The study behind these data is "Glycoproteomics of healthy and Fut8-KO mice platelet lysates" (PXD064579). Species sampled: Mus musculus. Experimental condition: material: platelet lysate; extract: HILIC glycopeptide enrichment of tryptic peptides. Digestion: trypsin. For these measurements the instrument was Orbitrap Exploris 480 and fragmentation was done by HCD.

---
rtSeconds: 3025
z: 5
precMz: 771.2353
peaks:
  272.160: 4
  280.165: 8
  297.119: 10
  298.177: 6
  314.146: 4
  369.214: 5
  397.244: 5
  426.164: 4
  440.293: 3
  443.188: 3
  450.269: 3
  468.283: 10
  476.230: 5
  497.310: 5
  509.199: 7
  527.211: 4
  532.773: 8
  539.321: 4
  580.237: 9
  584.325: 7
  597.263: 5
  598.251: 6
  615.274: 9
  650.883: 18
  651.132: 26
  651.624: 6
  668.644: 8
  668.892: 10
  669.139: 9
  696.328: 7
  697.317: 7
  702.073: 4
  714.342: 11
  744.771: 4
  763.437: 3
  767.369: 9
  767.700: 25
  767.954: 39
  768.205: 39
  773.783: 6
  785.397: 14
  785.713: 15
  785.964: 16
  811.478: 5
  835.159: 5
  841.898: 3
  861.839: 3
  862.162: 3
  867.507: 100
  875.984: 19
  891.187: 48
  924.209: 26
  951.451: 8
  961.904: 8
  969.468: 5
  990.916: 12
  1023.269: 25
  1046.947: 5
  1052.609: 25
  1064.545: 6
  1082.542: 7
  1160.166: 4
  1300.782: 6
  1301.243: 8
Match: QGQETAVAPSLVAPALSKPKKPLGSSTAAPQRPIATQR
Est. probability: 90%
PTMs: none
Theoretical neutral mass: 3851.1381 Da
Precursor mass error: +0.5 ppm
Cleavages seen: 16 of 37
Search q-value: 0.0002
Species: Mus musculus
What each peak is: y17++ = 875.984; y17+++ = 584.325; y20++ = 1052.609; y20+++ = 702.073; y21+++ = 744.771; y22++ = 1160.166; y22+++ = 773.783; y23+++ = 811.478; y24+++ = 835.159; y25+++ = 867.507; y26+++ = 891.187; y27+++ = 924.209; y28+++ = 961.904; y29+++ = 990.916; y30+++ = 1023.269; y31+++ = 1046.947; b3 = 314.146; b4 = 443.188; b6 = 615.274; b7 = 714.342; b10 = 969.468; b11 = 1082.542; b3-NH3 = 297.119; b4-NH3 = 426.164; b5-NH3 = 527.211; b6-H2O = 597.263; b6-NH3 = 598.251; b7-H2O = 696.328; b7-NH3 = 697.317; b8-H2O = 767.369; b10-H2O = 951.451; b11-H2O = 1064.545; internal TAV = 272.160; internal PSL-H2O = 280.165; internal PSL = 298.177; internal APSL = 369.214; internal PSLV = 397.244; internal PSLVA = 468.283; internal PALSK = 497.310